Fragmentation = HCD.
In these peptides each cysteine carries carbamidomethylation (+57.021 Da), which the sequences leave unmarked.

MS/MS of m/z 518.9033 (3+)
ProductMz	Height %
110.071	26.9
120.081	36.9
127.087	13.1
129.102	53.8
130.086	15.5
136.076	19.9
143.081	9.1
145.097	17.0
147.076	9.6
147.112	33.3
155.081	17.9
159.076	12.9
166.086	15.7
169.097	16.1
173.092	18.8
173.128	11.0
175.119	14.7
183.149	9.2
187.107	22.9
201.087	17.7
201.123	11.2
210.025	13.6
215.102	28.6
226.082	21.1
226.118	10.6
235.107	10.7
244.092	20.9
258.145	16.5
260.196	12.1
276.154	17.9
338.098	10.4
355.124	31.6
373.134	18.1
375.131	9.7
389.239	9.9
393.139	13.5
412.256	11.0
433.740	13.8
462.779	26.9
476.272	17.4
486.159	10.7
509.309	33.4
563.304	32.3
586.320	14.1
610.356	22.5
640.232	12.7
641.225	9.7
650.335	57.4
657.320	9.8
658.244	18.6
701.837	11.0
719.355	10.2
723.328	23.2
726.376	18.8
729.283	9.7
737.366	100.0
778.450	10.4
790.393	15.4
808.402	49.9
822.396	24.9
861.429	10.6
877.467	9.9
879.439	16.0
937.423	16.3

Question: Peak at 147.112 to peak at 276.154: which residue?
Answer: Gap 129.042: glutamate (E), residue mass 129.043.

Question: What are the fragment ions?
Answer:
129.102 y1-H2O
130.086 y1-NH3
143.081 internal AA
145.097 internal AT-CO
147.112 y1
155.081 internal AT-H2O
159.076 internal AS
173.092 internal AT
173.128 internal SL-CO
201.123 internal SL
226.082 b2-H2O
244.092 b2
258.145 y2-H2O
276.154 y2
355.124 b3-H2O
373.134 b3
375.131 internal NEM
389.239 y3
476.272 y4
563.304 y5
650.335 y6
658.244 b6-H2O
719.355 y7-H2O
729.283 b7-H2O
737.366 y7
790.393 y8-H2O
808.402 y8
861.429 y9-H2O
879.439 y9

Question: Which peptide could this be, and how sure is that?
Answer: ENEMATAASSSSLEK
Confidence: 0.99

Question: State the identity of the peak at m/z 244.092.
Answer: At m/z 244.092 the ion is b2, which denotes the first 2 residues (EN), charge 1+.

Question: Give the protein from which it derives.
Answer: Actin, alpha skeletal muscle (ACTA1, P68133), residues 226 to 240 (shared; other genes: 3).

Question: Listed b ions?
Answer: b2 and b3.

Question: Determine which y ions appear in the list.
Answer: y1, y2, y3, y4, y5, y6, y7, y8 and y9.